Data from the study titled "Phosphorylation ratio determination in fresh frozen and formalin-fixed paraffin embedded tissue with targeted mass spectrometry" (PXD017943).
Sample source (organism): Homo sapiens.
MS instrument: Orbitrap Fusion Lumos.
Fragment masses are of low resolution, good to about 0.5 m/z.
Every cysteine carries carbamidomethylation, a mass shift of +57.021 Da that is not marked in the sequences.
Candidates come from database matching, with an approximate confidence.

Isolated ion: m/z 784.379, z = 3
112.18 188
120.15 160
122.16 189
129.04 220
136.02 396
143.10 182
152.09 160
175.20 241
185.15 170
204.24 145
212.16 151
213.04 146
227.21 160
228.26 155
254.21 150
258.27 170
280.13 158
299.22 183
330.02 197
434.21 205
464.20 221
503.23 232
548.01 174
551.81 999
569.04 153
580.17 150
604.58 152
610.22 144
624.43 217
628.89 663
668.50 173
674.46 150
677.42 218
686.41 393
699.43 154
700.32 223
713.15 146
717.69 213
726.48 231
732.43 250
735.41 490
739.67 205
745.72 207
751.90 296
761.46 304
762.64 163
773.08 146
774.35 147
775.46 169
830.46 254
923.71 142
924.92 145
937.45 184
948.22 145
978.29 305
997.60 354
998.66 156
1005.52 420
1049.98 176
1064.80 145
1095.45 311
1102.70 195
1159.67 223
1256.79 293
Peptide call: GPGSPPRT[+79.9663]PPAPGPPSFEEQLR
Estimated confidence: about even
Next best: GPGS[+79.9663]PPRTPPAPGPPSFEEQLR (about even)
Too few site-determining ions to place the modification firmly.
Protein match: Ankyrin repeat domain-containing protein 13D (ANKRD13D, Q6ZTN6)
Location: 549-570
Species: Homo sapiens
Neutral mass: 2350.115 Da
What each peak is, taking the likeliest candidate: 120.15 -> immonium F, 175.20 -> y1, 212.16 -> b3, 299.22 -> b4, 464.20 -> b9^2 or b10-98^2, 548.01 -> b12-98^2, 551.81 -> y9^2, 628.89 -> y11^2, 674.46 -> y5, 713.15 -> y13^2, 732.43 -> b8-98, 751.90 -> p-98^3, 761.46 -> y14^2, 830.46 -> b8, 978.29 -> y18-98^2 or y17^2, 997.60 -> b11-98, 998.66 -> b11-98+i, 1005.52 -> y8, 1095.45 -> b11, 1102.70 -> y9, 1159.67 -> y10, 1256.79 -> y11